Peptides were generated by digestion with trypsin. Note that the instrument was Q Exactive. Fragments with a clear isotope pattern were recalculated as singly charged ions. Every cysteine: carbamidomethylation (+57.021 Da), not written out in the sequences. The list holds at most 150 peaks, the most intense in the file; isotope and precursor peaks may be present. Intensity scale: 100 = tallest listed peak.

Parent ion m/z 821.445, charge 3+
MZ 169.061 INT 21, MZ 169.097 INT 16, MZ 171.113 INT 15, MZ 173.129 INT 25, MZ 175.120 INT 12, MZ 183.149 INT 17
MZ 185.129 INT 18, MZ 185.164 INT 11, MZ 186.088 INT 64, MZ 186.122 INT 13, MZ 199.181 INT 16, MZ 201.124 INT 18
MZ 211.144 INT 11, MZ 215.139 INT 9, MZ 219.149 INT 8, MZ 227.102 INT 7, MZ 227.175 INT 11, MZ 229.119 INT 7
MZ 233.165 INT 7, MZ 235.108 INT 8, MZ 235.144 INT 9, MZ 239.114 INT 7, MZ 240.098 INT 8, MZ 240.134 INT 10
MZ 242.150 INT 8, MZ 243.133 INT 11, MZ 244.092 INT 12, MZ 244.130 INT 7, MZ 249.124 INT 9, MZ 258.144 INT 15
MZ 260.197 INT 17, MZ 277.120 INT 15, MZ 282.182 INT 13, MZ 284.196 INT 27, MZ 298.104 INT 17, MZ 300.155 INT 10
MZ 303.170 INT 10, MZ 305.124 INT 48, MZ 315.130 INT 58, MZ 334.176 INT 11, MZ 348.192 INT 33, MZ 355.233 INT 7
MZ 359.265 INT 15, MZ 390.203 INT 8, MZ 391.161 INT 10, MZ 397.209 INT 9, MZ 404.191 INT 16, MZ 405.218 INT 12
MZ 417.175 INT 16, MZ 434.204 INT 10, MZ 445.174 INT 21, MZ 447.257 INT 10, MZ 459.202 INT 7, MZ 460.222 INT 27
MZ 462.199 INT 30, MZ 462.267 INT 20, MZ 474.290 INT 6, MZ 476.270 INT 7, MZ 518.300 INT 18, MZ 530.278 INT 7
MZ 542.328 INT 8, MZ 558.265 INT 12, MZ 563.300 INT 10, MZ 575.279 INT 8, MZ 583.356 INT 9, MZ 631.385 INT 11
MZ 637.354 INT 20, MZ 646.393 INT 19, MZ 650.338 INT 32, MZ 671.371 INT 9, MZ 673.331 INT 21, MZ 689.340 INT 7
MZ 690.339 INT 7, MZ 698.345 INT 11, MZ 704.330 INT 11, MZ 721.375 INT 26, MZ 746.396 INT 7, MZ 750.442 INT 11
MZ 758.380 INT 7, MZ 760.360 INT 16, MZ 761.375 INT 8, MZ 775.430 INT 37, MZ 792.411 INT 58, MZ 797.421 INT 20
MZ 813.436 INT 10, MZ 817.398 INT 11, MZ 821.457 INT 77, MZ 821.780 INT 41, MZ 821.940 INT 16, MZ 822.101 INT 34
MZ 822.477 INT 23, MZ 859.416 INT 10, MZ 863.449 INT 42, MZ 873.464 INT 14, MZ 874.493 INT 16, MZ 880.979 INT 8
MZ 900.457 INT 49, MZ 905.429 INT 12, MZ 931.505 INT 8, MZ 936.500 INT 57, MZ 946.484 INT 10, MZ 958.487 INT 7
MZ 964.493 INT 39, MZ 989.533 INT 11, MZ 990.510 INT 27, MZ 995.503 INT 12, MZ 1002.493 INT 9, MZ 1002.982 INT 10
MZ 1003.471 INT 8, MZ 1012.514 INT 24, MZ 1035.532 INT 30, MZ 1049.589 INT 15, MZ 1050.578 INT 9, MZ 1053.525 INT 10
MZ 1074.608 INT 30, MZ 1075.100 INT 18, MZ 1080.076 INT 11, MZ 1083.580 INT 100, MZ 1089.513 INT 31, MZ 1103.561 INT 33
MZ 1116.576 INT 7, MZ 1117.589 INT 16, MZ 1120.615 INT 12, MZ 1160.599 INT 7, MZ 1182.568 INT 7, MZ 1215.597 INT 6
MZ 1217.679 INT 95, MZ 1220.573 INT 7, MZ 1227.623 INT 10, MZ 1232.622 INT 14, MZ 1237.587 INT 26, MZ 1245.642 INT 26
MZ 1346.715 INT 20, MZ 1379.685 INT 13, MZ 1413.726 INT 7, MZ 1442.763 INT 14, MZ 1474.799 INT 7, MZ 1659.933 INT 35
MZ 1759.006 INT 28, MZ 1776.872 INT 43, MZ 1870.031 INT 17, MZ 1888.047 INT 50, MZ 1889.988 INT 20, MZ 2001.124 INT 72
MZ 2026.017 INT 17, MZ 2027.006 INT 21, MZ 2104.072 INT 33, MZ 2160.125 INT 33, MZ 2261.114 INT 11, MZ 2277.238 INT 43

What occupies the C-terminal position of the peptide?
Lysine, K.

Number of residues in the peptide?
The peptide is 22 residues long.

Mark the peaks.
ion	m/z
b2-17	169.061
b2	186.088
y2	260.197
internal PAL	282.182
b3-17	298.104
internal ALD	300.155
b3	315.130
internal ALY	348.192
y3	359.265
internal EFI	390.203
internal NEF	391.161
internal PALD	397.209
a4	434.204
b4-17	445.174
b4	462.199
y4	474.290
b5	575.279
y5	637.354
b6	704.330
y6	750.442
y8	936.500
y9	1049.589
y19^2+	1074.608
y10	1120.615
y11	1217.679
b11-18	1227.623
b11	1245.642
y12	1346.715
b13	1413.726
y13	1474.799
y15	1659.933
y16	1759.006
y17-18	1870.031
y17	1888.047
y18	2001.124
b19	2104.072
y20	2277.238

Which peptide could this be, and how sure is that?
ANEFIEVGKKEPALDALYDVIK
Chance of being right: 99%
Other contenders: none in contention